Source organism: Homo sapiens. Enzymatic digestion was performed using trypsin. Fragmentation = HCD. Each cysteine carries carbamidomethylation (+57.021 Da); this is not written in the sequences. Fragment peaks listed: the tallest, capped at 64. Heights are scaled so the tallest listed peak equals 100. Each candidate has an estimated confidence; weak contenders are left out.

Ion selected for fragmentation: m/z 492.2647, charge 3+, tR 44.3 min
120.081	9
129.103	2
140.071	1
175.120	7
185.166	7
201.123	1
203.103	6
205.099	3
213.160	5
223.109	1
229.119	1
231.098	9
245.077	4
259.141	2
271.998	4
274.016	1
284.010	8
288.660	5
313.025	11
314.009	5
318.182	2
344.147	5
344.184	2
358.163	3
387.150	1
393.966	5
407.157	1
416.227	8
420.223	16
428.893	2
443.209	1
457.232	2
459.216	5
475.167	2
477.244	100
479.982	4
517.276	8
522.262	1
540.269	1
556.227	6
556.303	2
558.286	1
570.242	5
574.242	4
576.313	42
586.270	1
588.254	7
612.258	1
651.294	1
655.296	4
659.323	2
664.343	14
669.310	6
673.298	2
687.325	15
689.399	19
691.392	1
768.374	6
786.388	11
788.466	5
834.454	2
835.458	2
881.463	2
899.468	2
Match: TEIDEVVLVGGSTR
Reliability: confident
Other contenders: none
PTMs: none | Matched intensity: 71% | Protein's organism: Homo sapiens | Neutral mass: 1473.772 Da
What each peak is: 477.244 y5; 576.313 y6; 689.399 y7; 420.223 y4; 687.325 b6; 786.388 b7; 231.098 b2; 588.254 b5; 185.166 VL-28 internal; 175.120 y1; 669.310 b6-18; 203.103 a2; 768.374 b7-18; 213.160 VL internal; 344.147 DEV internal; 570.242 b5-18; 788.466 y8; 288.660 y6^2+; 459.216 b4; 245.077 DE internal; 358.163 EID internal; 659.323 a6; 899.468 b8; 881.463 b8-18; 344.184 b3; 259.141 y2-17; 457.232 IDEV internal; 229.119 ID internal; 201.123 ID-28 internal